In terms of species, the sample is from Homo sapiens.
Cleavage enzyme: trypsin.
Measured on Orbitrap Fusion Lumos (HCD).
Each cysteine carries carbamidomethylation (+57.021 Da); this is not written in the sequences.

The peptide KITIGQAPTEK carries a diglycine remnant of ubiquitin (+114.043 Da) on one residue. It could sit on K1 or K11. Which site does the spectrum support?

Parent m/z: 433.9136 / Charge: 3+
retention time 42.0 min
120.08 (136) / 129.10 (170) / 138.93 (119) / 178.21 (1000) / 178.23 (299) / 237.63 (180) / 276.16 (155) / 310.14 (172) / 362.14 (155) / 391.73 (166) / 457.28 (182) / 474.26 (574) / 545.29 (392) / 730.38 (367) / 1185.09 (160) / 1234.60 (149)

The modified residue is K1: K[GG]ITIGQAPTEK. K1 fits y4 at 474.26, y5 at 545.29 and y7 at 730.38; the alternative, K11, fails to.

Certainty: 0.99
Identified fragments:
276.16  y2
474.26  y4
237.63  y4(2+)
545.29  y5
730.38  y7
457.28  b3
129.10  y1-H2O